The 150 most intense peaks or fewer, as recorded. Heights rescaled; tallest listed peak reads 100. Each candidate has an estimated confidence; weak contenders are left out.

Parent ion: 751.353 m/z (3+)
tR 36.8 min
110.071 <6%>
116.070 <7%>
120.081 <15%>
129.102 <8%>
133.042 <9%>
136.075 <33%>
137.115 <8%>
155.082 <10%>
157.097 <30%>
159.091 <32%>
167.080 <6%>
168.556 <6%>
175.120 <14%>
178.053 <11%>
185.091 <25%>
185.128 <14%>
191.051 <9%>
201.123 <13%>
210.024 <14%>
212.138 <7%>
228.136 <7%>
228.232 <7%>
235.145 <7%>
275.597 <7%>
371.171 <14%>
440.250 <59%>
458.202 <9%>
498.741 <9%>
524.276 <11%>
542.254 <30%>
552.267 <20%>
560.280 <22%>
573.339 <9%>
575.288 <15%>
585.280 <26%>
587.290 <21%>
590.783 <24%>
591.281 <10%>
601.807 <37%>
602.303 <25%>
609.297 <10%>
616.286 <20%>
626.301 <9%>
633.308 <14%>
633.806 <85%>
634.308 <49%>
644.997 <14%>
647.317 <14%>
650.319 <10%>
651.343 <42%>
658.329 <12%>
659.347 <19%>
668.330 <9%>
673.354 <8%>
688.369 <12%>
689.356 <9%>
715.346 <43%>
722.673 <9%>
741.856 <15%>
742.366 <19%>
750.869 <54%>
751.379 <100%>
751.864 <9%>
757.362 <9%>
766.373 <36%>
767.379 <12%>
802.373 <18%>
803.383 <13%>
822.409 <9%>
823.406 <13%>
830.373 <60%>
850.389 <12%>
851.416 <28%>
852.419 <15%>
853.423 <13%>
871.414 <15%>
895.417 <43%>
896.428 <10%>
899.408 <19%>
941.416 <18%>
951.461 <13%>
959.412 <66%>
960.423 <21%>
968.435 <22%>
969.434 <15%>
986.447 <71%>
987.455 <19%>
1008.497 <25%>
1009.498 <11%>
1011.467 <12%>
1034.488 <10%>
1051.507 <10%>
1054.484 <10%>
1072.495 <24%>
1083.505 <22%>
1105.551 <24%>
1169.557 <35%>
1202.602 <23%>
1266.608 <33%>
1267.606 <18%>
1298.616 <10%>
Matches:
- SPWSNK(+8.01)YDPPLEDGAM(+15.99)PSAR(+10.01) (secure)
PTMs: a heavy SILAC label on K6, oxidation on M16 and a heavy SILAC label on R20
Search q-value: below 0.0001
Precursor neutral mass: 2251.037 Da
Stretches of unproven order: S1-P2, N5-Y7, P17-A19
Assigned peaks: 136.075 = Imm-Y | 157.097 = a2 | 159.091 = Imm-W | 167.080 = b2-H2O | 185.091 = b2 | 185.128 = y1 | 371.171 = b3 | 440.250 = y4 | 458.202 = b4 | 542.254 = b9 2+ | 552.267 = PPLED internal | 585.280 = y11 2+ | 587.290 = y5 | 590.783 = b10 2+ | 591.281 = b10 2+ 13C | 601.807 = y12-CH4SO 2+ | 633.806 = y12 2+ | 634.308 = y12 2+ 13C | 647.317 = b11 2+ | 651.343 = y7-CH4SO | 658.329 = y6 | 715.346 = y7 | 766.373 = y8-CH4SO | 767.379 = y8-CH4SO 13C | 830.373 = y8 | 871.414 = b7 | 895.417 = y9-CH4SO | 896.428 = y9-CH4SO 13C | 941.416 = y9-H2O | 959.412 = y9 | 960.423 = y9 13C | 968.435 = b8-H2O | 969.434 = b8-H2O 13C | 986.447 = b8 | 987.455 = b8 13C | 1008.497 = y10-CH4SO | 1009.498 = y10-CH4SO 13C | 1034.488 = y18 2+ | 1054.484 = y10-H2O | 1072.495 = y10 | 1083.505 = b9 | 1105.551 = y11-CH4SO | 1169.557 = y11 | 1202.602 = y12-CH4SO | 1266.608 = y12 | 1267.606 = y12 13C

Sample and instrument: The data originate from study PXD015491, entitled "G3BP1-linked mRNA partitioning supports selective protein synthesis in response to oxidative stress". Taxonomy: Homo sapiens. Conditions of this sample: strain: PC-3; material: cells; extract: streptavidin pull-down of APEX-biotinylated proteins; silac mix: light empty-vector APEX control and heavy APEX-G3BP1. Protease used: trypsin. MS/MS on Orbitrap Fusion Lumos, fragmentation by HCD.